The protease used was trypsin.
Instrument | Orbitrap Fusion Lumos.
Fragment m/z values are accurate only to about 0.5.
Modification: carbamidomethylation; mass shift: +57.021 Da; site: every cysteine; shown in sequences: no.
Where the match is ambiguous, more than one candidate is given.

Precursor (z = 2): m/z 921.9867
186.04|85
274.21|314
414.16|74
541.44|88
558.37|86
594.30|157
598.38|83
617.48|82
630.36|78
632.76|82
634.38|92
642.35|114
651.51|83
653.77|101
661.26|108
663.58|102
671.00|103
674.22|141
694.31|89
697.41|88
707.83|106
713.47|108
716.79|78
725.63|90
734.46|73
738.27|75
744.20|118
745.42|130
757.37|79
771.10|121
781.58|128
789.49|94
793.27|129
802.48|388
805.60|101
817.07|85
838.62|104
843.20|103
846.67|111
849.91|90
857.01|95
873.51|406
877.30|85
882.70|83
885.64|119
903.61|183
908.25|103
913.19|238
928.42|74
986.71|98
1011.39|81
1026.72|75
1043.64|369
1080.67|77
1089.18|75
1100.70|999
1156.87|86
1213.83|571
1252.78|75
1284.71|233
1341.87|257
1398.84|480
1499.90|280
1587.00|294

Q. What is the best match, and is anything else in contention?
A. NAASTGGALGGLAGATLADVR
Reliability: 0.99
Next best: -

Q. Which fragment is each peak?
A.
* 1100.70 = y_12
* 1213.83 = y_13
* 1398.84 = y_16
* 873.51 = y_9
* 802.48 = y_8
* 1043.64 = y_11
* 274.21 = y_2
* 1587.00 = y_18
* 1499.90 = y_17
* 1341.87 = y_15
* 913.19 = precursor-H2O++
* 1284.71 = y_14
* 745.42 = y_7
* 986.71 = y_10
* 541.44 = b_7-H2O
* 186.04 = b_2
* 598.38 = y_13-H2O++
* 630.36 = b_8
* 1080.67 = b_14-H2O
* 1026.72 = y_11-NH3
* 1252.78 = b_16-H2O

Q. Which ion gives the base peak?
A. The peak at m/z 1100.70 is assigned to y_12, which represents the last 12 residues (GGLAGATLADVR), charge 1+.

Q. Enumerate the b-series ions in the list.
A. b2 and b8.

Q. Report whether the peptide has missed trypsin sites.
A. It has none.